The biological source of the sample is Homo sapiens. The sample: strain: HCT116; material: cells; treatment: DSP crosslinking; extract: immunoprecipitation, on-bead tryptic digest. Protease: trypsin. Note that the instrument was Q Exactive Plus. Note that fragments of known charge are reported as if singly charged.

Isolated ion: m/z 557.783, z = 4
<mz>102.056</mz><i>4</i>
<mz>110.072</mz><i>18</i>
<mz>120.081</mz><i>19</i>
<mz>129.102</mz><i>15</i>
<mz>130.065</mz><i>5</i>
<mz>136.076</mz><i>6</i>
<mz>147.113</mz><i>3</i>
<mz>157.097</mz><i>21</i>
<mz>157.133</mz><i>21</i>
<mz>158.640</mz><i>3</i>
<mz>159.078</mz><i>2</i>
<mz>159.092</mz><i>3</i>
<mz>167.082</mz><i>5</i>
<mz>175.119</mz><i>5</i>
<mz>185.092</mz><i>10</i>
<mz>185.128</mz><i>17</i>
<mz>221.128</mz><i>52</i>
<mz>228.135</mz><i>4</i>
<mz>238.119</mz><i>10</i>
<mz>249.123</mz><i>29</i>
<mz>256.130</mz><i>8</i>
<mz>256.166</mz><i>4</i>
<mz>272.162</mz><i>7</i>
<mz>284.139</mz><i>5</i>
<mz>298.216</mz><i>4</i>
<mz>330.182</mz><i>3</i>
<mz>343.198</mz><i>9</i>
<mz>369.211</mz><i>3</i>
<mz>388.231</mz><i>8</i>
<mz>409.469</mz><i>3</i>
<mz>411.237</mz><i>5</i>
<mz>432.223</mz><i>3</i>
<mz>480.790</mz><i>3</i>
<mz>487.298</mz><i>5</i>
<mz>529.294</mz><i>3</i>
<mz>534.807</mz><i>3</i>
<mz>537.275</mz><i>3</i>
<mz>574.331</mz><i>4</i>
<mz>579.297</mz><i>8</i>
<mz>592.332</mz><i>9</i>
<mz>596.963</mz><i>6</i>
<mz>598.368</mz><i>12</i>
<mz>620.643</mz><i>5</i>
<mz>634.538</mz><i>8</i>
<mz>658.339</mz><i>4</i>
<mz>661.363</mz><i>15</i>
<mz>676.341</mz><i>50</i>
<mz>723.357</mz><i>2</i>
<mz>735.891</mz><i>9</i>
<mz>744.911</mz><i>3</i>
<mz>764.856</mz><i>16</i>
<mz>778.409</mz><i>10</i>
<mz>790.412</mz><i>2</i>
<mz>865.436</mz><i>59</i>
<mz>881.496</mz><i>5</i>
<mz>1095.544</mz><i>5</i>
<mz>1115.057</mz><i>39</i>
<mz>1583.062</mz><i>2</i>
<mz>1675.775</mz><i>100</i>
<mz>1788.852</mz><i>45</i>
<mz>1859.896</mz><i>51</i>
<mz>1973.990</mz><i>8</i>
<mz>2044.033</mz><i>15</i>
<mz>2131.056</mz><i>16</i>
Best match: PSALAIFTC[+57.0215]RPNSHPFQER
Conf.: 99%
Close rivals: n/a
Mods: carbamidomethylation on C9
Calculated monoisotopic mass: 2227.0957 Da
Intensity explained: 68%
Bond coverage: 11 of 18
Taxon: Homo sapiens
Residues whose order the peaks leave open: T8-H14, Q17-E18
Peak annotations: [(175.119, "y1"), (432.223, "y3"), (579.297, "y4"), (676.341, "y5"), (764.856, "y12²⁺"), (1675.775, "y13"), (1788.852, "y14"), (596.963, "y14³⁺"), (1859.896, "y15"), (620.643, "y15³⁺"), (658.339, "y16³⁺"), (2044.033, "y17"), (2131.056, "y18"), (185.092, "b2"), (256.130, "b3"), (369.211, "b4"), (167.082, "b2-H2O"), (238.119, "b3-H2O"), (157.097, "a2"), (228.135, "a3"), (157.133, "internal-AL-CO"), (159.078, "internal-SA"), (185.128, "internal-AL"), (221.128, "internal-FT-CO"), (249.123, "internal-FT"), (256.166, "internal-ALA"), (272.162, "internal-SAL"), (343.198, "internal-SALA"), (102.056, "immonium E"), (110.072, "immonium H"), (120.081, "immonium F")]